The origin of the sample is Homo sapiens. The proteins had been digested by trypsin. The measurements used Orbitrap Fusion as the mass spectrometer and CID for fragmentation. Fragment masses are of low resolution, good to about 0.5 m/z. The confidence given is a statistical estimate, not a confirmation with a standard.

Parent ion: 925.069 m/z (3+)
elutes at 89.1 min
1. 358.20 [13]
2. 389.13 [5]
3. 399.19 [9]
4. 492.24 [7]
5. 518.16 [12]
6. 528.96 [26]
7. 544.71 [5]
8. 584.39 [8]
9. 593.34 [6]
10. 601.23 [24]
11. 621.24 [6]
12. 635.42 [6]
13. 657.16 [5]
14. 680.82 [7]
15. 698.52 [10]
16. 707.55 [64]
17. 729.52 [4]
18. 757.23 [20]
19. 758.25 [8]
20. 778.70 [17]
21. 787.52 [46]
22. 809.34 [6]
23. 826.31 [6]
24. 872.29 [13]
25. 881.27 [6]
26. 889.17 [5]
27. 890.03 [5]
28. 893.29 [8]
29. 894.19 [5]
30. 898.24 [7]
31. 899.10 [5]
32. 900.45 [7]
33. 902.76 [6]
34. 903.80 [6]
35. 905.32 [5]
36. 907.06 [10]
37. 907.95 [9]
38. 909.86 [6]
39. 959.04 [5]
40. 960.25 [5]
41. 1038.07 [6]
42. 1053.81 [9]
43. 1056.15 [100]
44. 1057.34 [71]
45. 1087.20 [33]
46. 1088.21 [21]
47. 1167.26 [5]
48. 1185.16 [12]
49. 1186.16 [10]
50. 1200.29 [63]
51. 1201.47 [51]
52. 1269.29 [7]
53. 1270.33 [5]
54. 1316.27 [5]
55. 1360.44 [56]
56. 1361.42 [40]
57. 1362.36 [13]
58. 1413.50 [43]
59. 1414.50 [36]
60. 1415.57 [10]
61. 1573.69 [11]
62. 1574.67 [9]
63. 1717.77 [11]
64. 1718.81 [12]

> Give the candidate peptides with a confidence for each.
[+229.1629]-FDESTDYIC[+57.0215]PMEPSDGVSDSHR (99%)

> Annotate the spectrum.
399.19	y3
492.24	b2
528.96	y10++
584.39	y11-H2O++
601.23	y5
621.24	b3
698.52	y13-H2O++ or y13-NH3++
707.55	y13++
757.23	y7
758.25	y7 13C
778.70	y14-NH3++ or y14-H2O++
787.52	y14++
809.34	b5
872.29	y8
1056.15	y10
1057.34	y10 13C
1087.20	b17++ or b7
1185.16	y11
1186.16	y11 13C
1200.29	b8
1201.47	b8 13C
1316.27	y12
1360.44	b9
1361.42	b9 13C
1413.50	y13
1414.50	y13 13C
1573.69	y14
1574.67	y14 13C
1717.77	b12
1718.81	b12 13C